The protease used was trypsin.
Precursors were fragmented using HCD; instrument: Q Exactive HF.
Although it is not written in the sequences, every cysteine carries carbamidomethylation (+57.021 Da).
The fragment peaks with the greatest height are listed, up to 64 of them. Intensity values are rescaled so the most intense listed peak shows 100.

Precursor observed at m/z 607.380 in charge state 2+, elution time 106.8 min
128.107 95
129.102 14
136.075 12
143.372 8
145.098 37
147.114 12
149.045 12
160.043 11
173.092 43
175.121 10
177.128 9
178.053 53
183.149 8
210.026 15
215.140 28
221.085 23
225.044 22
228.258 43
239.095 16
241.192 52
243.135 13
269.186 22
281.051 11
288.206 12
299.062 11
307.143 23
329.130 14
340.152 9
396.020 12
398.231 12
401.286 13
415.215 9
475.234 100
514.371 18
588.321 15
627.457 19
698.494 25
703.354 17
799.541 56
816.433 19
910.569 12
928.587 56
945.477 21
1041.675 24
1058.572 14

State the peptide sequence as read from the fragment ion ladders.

For precursor m/z 607.380 and charge 2+: neutral mass 1212.745 Da.

y series, C-terminal residue first, counted from water plus a proton (19.018):
y1 175.121: +156.103 = R
y2 288.206: +113.085 = L/I
y3 401.286: +113.080 = L/I
y4 514.371: +113.085 = L/I
y5 627.457: +113.086 = L/I
y6 698.494: +71.037 = A
y7 799.541: +101.047 = T
y8 928.587: +129.046 = E
y9 1041.675: +113.088 = L/I
Spacing between the final y ion and MH+: 172.08 = a mass that would fit A + T

b-ion series, N-terminus onward, starting at 1.007 (a proton):
b2 173.092: +172.085 = a mass that would fit A + T
b4 415.215: +242.123 = a mass that would fit E + L/I, or K + N

Partial sequence: <172.085>LETALLLLR. Each L may be isoleucine.

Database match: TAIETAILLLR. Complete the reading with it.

172.085 Da is TA, whose residues add up to 172.085.
Total: 1212.744 Da calculated, 1212.745 Da from the precursor.

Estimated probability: 99%
Annotation: y7 = 799.541; y8 = 928.587; b2 = 173.092; a2 = 145.098; y6 = 698.494; y9 = 1041.675; y5 = 627.457; y4 = 514.371; y3 = 401.286; y2 = 288.206; y8-H2O = 910.569; y1 = 175.121; b4 = 415.215